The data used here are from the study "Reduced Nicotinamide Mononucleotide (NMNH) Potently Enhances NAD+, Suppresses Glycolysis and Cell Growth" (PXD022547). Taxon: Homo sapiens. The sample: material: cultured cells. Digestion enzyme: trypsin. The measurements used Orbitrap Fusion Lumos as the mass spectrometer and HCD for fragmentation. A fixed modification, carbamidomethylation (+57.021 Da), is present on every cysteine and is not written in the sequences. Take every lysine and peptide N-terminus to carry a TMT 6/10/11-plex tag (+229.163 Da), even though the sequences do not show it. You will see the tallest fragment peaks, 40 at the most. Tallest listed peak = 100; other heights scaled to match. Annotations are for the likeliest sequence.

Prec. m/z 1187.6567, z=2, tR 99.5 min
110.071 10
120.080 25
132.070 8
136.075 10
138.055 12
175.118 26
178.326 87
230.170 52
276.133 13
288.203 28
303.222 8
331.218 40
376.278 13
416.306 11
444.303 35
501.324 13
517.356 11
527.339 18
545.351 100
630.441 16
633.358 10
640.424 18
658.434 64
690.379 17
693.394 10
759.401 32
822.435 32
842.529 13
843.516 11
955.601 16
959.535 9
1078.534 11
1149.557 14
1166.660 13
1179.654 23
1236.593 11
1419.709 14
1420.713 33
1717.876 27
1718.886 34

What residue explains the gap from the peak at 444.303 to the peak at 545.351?
Here the gap is 101.048, a match for threonine (T) with its residue mass of 101.048.

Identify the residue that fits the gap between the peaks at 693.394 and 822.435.
Gap of 129.041 observed, consistent with residue mass 129.043 for glutamate (E).

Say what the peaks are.
136.08 imm Y, 175.12 y1, 230.17 tag ion, 288.20 y2, 303.22 a1, 331.22 b1, 416.31 a2, 444.30 b2, 517.36 a3, 527.34 b3-H2O, 545.35 b3, 630.44 a4, 640.42 b4-H2O, 658.43 b4, 693.39 y5, 822.44 y6, 955.60 b7, 1419.71 y12

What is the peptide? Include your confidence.
TLTLPSLPLNSADEIYELR
Confidence in the match: 0.99

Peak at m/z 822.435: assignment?
That peak, m/z 822.435, is y6: the last 6 residues (EIYELR), charge 1+.

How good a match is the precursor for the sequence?
Calc. m/z 1187.6570, error -0.2 ppm.

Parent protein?
CD109 antigen (CD109, Q6YHK3), residues 87 to 105.